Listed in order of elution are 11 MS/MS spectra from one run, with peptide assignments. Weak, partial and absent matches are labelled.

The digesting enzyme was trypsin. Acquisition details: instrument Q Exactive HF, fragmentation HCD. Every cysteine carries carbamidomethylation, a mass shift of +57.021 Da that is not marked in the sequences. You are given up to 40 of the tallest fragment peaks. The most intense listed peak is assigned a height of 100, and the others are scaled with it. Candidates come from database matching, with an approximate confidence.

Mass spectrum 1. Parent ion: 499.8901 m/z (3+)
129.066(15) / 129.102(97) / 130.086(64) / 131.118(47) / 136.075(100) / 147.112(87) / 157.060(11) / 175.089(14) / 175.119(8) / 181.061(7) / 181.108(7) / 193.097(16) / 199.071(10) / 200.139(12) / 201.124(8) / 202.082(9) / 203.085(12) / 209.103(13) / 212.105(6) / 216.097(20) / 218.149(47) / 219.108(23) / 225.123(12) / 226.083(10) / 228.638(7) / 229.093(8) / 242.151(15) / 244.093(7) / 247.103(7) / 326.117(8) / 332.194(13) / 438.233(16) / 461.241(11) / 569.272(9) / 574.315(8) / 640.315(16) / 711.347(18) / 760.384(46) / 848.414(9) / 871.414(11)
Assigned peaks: 147.112 -> y1 +K, 218.149 -> y2 +A, 438.233 -> y4 +GY, 569.272 -> y5 +M, 640.315 -> y6 +A, 711.347 -> y7 +A, 848.414 -> y8 +H, 244.093 -> b2 +NE, 129.102 -> y1-H2O, 130.086 -> y1-NH3, 200.139 -> y2-H2O, 201.124 -> y2-NH3, 226.083 -> b2-H2O, 216.097 -> a2, 175.089 -> internal AM-CO, 181.108 -> internal AH-CO, 203.085 -> internal AM, 209.103 -> internal AH, 136.075 -> Y immonium
Candidates:
#1 NEQGM[Oxidation]AHAAMGYAK selected as M+3, probability 99%
Residues the ladder does not order: N1-E2, Q3-A6, G11-Y12

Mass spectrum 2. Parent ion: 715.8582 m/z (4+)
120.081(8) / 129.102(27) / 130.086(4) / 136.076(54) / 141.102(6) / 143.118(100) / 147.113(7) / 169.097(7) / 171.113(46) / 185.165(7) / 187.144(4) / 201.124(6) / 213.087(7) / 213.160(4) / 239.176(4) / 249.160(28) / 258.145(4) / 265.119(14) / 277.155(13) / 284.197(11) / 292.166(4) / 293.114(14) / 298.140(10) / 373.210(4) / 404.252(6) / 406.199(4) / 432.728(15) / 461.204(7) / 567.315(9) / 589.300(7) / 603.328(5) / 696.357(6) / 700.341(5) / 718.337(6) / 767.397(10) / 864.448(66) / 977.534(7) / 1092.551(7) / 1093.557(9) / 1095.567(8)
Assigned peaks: 147.113 -> y1 +K, 404.252 -> y3 +KE, 567.315 -> y4 +Y, 696.357 -> y5 +E, 767.397 -> y6 +A, 864.448 -> y7 +P, 432.728 -> y7++, 977.534 -> y8 +I, 1092.551 -> y9 +D, 171.113 -> b2 +AV, 284.197 -> b3 +I, 129.102 -> y1-H2O, 130.086 -> y1-NH3, 258.145 -> y2-H2O, 143.118 -> a2, 141.102 -> internal PA-CO, 169.097 -> internal PA, 185.165 -> internal VI-CO, 213.087 -> internal PD, 213.160 -> internal VI, 249.160 -> internal IY-CO, 265.119 -> internal YT, 277.155 -> internal IY, 292.166 -> internal YK, 293.114 -> internal YE, 298.140 -> internal PAE, 406.199 -> internal IYE, 461.204 -> internal PAEY, 589.300 -> internal PAEYK, 718.337 -> internal PAEYKE, 136.076 -> Y immonium, 1093.557 -> y9 isotope
Candidates:
#1 AVIYEEDYTKEPDLVDIPAEYKEK selected as M+3, probability 90%
Residues the ladder does not order: A1-V2, Y4-V15, K22-E23

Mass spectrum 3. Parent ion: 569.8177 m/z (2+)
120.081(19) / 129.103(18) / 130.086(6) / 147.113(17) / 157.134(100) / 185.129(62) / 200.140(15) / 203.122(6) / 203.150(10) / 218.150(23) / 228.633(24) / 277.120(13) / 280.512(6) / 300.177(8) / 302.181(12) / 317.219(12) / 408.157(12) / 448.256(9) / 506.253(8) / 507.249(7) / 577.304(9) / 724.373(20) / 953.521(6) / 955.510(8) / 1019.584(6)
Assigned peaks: 147.113 -> y1 +K, 218.150 -> y2 +A, 317.219 -> y3 +V, 448.256 -> y4 +M, 577.304 -> y5 +E, 724.373 -> y6 +F, 185.129 -> b2 +IA, 129.103 -> y1-H2O, 130.086 -> y1-NH3, 200.140 -> y2-H2O, 157.134 -> a2, 277.120 -> internal FE, 408.157 -> internal FEM, 120.081 -> F immonium
Candidates:
#1 IANLFEMVAK selected as M+3, probability 99%
Residues the ladder does not order: I1-A2, N3-L4

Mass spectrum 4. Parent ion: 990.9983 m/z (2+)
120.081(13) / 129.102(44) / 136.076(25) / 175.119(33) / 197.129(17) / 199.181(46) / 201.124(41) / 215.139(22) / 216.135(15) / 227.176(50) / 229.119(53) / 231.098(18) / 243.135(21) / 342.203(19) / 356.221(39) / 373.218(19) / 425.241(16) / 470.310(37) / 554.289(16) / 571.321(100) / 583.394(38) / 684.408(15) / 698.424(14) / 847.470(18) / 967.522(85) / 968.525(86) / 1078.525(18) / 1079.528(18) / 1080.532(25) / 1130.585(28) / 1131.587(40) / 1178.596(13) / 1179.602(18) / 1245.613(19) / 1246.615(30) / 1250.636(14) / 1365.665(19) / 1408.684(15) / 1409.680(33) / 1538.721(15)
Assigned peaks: 175.119 -> y1 +R, 373.218 -> y3 +PT, 571.321 -> y5 +PT, 684.408 -> y6 +I, 847.470 -> y7 +Y, 227.176 -> b2 +IL, 356.221 -> b3 +E, 554.289 -> y5-NH3, 199.181 -> a2, 136.076 -> Y immonium
Candidates:
#1 ILELM[Oxidation]DAVDDYIPTPTR selected as M+3, probability 90%
Residues the ladder does not order: L4-D10, P13-T14, P15-T16

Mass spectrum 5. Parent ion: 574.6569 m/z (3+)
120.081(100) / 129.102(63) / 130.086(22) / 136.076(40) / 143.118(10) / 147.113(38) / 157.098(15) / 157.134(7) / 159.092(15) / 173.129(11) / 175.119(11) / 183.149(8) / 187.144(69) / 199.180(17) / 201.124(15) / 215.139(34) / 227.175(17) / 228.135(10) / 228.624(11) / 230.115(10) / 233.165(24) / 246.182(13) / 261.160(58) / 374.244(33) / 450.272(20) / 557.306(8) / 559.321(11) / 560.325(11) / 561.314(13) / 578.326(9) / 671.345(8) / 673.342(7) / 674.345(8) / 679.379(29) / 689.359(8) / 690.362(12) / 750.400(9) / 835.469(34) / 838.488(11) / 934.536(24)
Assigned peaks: 147.113 -> y1 +K, 246.182 -> y2 +V, 450.272 -> y4 +GF, 578.326 -> y5 +Q, 679.379 -> y6 +T, 835.469 -> y8 +GV, 934.536 -> y9 +V, 215.139 -> b2 +TL, 129.102 -> y1-H2O, 130.086 -> y1-NH3, 187.144 -> a2, 157.098 -> internal VG, 173.129 -> internal VT-CO, 199.180 -> internal LI-CO, 201.124 -> internal VT, 227.175 -> internal LI, 228.135 -> internal IN, 230.115 -> internal TQ, 120.081 -> F immonium
Candidates:
#1 TLINNMVVGVTQGFVK selected as M+2, probability 99%
Residues the ladder does not order: T1-L2, I3-V7, G9-V10, G13-F14

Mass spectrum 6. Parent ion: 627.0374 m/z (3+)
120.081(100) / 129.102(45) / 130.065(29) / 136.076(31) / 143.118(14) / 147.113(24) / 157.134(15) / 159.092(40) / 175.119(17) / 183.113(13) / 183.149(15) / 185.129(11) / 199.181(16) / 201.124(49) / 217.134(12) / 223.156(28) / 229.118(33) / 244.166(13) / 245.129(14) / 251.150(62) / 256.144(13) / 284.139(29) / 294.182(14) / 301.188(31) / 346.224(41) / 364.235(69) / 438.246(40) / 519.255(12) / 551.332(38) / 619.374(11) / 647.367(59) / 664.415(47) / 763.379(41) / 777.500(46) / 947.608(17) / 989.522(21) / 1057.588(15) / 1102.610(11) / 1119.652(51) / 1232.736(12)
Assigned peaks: 147.113 -> y1 +K, 244.166 -> y2 +P, 301.188 -> y3 +G, 438.246 -> y4 +H, 551.332 -> y5 +L, 664.415 -> y6 +I, 777.500 -> y7 +L, 947.608 -> y9 +GL, 1119.652 -> y11 +GN[Deamidated], 1232.736 -> y12 +I, 251.150 -> b2 +HL, 364.235 -> b3 +I, 647.367 -> b5 +PW, 989.522 -> b9, 1102.610 -> b10 +L, 129.102 -> y1-H2O, 346.224 -> b3-H2O, 223.156 -> a2, 619.374 -> a5, 256.144 -> internal PW-CO, 284.139 -> internal PW, 159.092 -> W immonium
Candidates:
#1 HLIPWIGN[Deamidated]GLLILHGPK, probability 98%
Species: Gallus gallus
Residues the ladder does not order: H1-L2, P4-W5, G7-N8

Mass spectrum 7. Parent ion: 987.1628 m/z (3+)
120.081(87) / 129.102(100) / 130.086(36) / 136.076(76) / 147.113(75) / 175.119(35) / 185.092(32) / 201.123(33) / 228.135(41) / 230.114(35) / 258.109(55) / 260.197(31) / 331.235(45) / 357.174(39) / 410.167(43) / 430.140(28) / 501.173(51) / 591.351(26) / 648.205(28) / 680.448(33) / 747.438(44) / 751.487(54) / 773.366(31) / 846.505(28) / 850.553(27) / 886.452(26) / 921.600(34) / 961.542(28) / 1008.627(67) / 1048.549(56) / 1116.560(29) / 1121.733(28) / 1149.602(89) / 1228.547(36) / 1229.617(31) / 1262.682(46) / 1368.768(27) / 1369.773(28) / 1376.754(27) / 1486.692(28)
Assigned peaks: 147.113 -> y1 +K, 260.197 -> y2 +I, 331.235 -> y3 +A, 680.448 -> y6 +HLV, 751.487 -> y7 +A, 850.553 -> y8 +V, 921.600 -> y9 +A, 1008.627 -> y10 +S, 230.114 -> b2 +QT, 129.102 -> y1-H2O, 130.086 -> y1-NH3, 430.140 -> b4-NH3, 501.173 -> b5-NH3, 648.205 -> b6-NH3
Candidates:
#1 QTGCAM[Oxidation]LAEASVQEVMDLSAVAHLVAIK selected as M+1, probability 70%
#2 QTGCAMLAEASVQEVM[Oxidation]DLSAVAHLVAIK selected as M+1, probability 15%
The doubt is over which residue is modified.

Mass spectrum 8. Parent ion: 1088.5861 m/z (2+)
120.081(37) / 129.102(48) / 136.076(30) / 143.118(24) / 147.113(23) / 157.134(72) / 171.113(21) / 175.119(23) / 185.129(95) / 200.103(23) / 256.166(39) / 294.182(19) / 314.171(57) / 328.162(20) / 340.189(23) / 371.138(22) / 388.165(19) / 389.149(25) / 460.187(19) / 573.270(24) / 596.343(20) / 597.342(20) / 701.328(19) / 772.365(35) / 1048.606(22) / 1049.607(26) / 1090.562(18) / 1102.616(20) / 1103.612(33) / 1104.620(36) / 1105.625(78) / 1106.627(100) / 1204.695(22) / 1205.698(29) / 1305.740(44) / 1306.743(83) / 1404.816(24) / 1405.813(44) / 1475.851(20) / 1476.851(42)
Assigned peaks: 147.113 -> y1 +K, 294.182 -> y2 +F, 1102.616 -> y10, 185.129 -> b2 +AI, 314.171 -> b3 +E, 573.270 -> b6 +MGA, 701.328 -> b7 +Q, 772.365 -> b8 +A, 129.102 -> y1-H2O, 157.134 -> a2, 328.162 -> internal GAQA, 340.189 -> internal PEI, 388.165 -> internal MGAQ, 389.149 -> internal EMGA, 120.081 -> F immonium, 1103.612 -> y10 isotope, 1104.620 -> y10 2nd isotope, 1105.625 -> y10 3rd isotope
Candidates:
#1 AIEMGAQAVTVGPEIILDAFK selected as M+3, probability 90%
Residues the ladder does not order: A1-I2, M4-A6, V9-V11, G12-A19

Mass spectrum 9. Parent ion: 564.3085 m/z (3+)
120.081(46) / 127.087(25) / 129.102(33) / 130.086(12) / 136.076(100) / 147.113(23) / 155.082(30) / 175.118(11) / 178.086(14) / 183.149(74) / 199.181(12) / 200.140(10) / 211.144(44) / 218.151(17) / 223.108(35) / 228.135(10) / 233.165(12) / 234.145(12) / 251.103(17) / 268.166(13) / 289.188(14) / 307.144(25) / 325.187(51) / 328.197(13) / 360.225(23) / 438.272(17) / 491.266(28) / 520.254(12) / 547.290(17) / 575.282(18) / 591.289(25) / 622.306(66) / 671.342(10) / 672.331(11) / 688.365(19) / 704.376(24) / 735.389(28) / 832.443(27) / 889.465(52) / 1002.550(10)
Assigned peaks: 147.113 -> y1 +K, 218.151 -> y2 +A, 289.188 -> y3 +A, 360.225 -> y4 +A, 491.266 -> y5 +M, 622.306 -> y6 +M, 735.389 -> y7 +I, 832.443 -> y8 +P, 889.465 -> y9 +G, 1002.550 -> y10 +L, 251.103 -> b2 +YS, 575.282 -> b5 +PLN, 688.365 -> b6 +I, 129.102 -> y1-H2O, 130.086 -> y1-NH3, 200.140 -> y2-H2O, 671.342 -> b6-NH3, 223.108 -> a2, 547.290 -> a5, 127.087 -> internal GP-CO, 155.082 -> internal GP, 183.149 -> internal PL-CO, 211.144 -> internal PL, 228.135 -> internal LN, 268.166 -> internal LGP, 325.187 -> internal PLN, 438.272 -> internal PLNI, 136.076 -> Y immonium
Candidates:
#1 YSPLNILGPIMMAAAK selected as M+1, probability 99%
Residues the ladder does not order: Y1-S2, P3-N5

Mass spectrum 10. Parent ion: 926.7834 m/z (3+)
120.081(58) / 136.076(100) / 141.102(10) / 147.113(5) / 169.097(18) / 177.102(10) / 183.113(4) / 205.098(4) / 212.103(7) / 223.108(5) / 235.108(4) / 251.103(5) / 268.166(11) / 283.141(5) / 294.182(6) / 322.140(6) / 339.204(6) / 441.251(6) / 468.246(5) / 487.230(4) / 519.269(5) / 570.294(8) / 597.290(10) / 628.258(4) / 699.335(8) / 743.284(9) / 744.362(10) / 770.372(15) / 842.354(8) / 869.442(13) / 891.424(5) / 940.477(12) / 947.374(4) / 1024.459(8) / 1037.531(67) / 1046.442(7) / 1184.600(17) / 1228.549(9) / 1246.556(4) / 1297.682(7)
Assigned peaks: 147.113 -> y1 +K, 294.182 -> y2 +F, 441.251 -> y3 +F, 570.294 -> y4 +E, 699.335 -> y5 +E, 770.372 -> y6 +A, 869.442 -> y7 +V, 940.477 -> y8 +A, 1037.531 -> y9 +P, 519.269 -> y9++, 1184.600 -> y10 +F, 1297.682 -> y11 +L, 205.098 -> b2 +GF, 487.230 -> b5 +PNA, 947.374 -> b9, 1046.442 -> b10 +V, 1246.556 -> b12 +LS, 1228.549 -> b12-H2O, 177.102 -> a2, 141.102 -> internal PA-CO, 169.097 -> internal PA, 212.103 -> internal PN, 223.108 -> internal SY-CO, 235.108 -> internal YA, 251.103 -> internal SY, 268.166 -> internal PAV, 283.141 -> internal PNA, 322.140 -> internal SYA, 339.204 -> internal PAVA, 468.246 -> internal PAVAE, 597.290 -> internal PAVAEE, 628.258 -> internal PNASEE, 120.081 -> F immonium, 136.076 -> Y immonium
Candidates:
#1 GFPNASEEDVLSYALFPAVAEEFFK selected as M+1, probability 99%
Residues the ladder does not order: G1-F2, P3-A5, S6-D9, L11-S12, Y13-A14

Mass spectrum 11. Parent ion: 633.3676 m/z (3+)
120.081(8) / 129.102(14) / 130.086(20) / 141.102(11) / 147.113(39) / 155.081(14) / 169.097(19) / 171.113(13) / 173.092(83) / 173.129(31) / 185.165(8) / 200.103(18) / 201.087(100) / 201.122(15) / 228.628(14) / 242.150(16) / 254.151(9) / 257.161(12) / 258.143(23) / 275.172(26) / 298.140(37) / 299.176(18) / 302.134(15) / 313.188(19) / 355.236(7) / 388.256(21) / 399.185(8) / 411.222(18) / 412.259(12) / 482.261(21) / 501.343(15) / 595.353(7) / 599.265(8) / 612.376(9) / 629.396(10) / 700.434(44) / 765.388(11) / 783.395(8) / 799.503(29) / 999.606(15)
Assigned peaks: 147.113 -> y1 +K, 275.172 -> y2 +Q, 388.256 -> y3 +I, 501.343 -> y4 +L, 629.396 -> y5 +Q, 700.434 -> y6 +A, 799.503 -> y7 +V, 999.606 -> y9 +SI, 201.087 -> b2 +AE, 302.134 -> b3 +T, 399.185 -> b4 +P, 599.265 -> b6 +AE, 783.395 -> b8 +IA, 129.102 -> y1-H2O, 130.086 -> y1-NH3, 257.161 -> y2-H2O, 258.143 -> y2-NH3, 612.376 -> y5-NH3, 173.092 -> a2, 141.102 -> internal PA-CO, 169.097 -> internal PA, 171.113 -> internal VA, 173.129 -> internal IS-CO, 200.103 -> internal AQ, 201.122 -> internal IS, 242.150 -> internal QL, 298.140 -> internal PAE, 313.188 -> internal AQL, 355.236 -> internal QLI, 411.222 -> internal PAEI, 482.261 -> internal PAEIA
Candidates:
#1 AETPAEIAISIVAQLIQK selected as M+3, probability 99%
Residues the ladder does not order: A1-E2, A5-E6, I7-A8, S10-I11